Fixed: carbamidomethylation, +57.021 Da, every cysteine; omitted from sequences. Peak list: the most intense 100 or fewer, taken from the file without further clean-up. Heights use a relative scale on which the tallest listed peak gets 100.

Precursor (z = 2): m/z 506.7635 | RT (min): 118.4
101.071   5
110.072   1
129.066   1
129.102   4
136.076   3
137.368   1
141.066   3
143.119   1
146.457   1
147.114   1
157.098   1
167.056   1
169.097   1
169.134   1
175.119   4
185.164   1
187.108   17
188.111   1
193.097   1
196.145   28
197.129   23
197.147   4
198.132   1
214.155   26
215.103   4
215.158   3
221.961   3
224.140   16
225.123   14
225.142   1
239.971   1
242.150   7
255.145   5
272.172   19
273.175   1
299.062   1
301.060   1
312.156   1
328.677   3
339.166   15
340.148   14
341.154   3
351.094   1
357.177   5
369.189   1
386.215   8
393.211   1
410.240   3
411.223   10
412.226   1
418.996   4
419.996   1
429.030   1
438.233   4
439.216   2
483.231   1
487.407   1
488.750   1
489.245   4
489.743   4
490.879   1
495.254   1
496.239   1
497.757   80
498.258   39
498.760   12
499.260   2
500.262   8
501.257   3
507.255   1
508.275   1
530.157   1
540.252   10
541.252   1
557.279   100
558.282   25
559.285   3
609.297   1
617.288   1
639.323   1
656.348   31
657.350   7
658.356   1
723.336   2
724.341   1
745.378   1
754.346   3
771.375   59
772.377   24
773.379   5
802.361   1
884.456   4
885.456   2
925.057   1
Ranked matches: {"QLDVGNNPR": "almost certain"}
Elemental formula: C41H69N15O15
Bond coverage: 8 of 8
Protein match: Activin receptor type-1 (ACVR1, Q04771)
Taxon: Homo sapiens
Precursor neutral mass: 1011.512 Da
Peak identities: y1 at 175.119, y2 at 272.172, y3 at 386.215, y4 at 500.262, y5 at 557.279, y6 at 656.348, y6++ at 328.677, y7 at 771.375, y8 at 884.456, b2 at 242.150, b3 at 357.177, y2-NH3 at 255.145, y3-NH3 at 369.189, y4-NH3 at 483.231, y5-NH3 at 540.252, y6-NH3 at 639.323, y7-NH3 at 754.346, b2-H2O at 224.140, b2-NH3 at 225.123, b3-H2O at 339.166, b3-NH3 at 340.148, b4-H2O at 438.233, b4-NH3 at 439.216, b5-H2O at 495.254, b5-NH3 at 496.239, b6-H2O at 609.297, b7-H2O at 723.336, a1 at 101.071, a2 at 214.155, prec-H2O++ at 497.757, VG-CO internal at 129.102, VG internal at 157.098, DV-CO internal at 187.108, DV internal at 215.103, DV-CO internal M+1 at 188.111, a2 M+1 at 215.158, b2-H2O M+1 at 225.142, y2 M+1 at 273.175, b3-NH3 M+1 at 341.154, prec-H2O++ M+1 at 498.258, prec-H2O++ M+2 at 498.760, prec-H2O++ M+3 at 499.260, y5-NH3 M+1 at 541.252, y5 M+1 at 558.282, y5 M+2 at 559.285, y6 M+1 at 657.350, y6 M+2 at 658.356, b7-H2O M+1 at 724.341, y7 M+1 at 772.377, y7 M+2 at 773.379, y8 M+1 at 885.456

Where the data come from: The sample was taken from Homo sapiens. Precursors were fragmented using HCD.